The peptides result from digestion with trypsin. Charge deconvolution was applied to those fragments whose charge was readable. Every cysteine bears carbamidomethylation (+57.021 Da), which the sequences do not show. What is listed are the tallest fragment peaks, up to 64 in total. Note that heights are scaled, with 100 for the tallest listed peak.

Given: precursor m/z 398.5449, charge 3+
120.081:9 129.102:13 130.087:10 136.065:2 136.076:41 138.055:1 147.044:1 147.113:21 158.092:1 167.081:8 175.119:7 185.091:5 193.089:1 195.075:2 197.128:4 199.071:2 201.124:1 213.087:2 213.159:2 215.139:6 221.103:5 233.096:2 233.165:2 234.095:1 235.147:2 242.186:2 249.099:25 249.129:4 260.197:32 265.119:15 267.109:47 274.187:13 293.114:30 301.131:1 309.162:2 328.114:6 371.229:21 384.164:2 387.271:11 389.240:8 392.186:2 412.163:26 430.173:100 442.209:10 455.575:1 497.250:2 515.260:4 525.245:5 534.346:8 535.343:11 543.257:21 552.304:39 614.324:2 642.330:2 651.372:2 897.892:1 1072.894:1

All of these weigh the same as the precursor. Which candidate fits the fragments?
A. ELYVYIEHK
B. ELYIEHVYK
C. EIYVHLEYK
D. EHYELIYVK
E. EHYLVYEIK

Choice E, EHYLVYEIK.

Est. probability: 0.99
Interpreted peaks:
| m/z | ion |
|---|---|
| 129.102 | y1-H2O |
| 130.087 | y1-NH3 |
| 136.076 | immonium Y |
| 147.113 | y1 |
| 213.159 | internal LV |
| 242.186 | y2-H2O |
| 249.099 | b2-H2O |
| 260.197 | y2 |
| 265.119 | internal YE-CO |
| 267.109 | b2 |
| 293.114 | internal YE |
| 301.131 | internal HY |
| 371.229 | y3-H2O |
| 389.240 | y3 |
| 412.163 | b3-H2O |
| 430.173 | b3 |
| 515.260 | b8-H2O²⁺ |
| 525.245 | b4-H2O |
| 543.257 | b4 |
| 552.304 | y4 |
| 642.330 | b5 |
| 651.372 | y5 |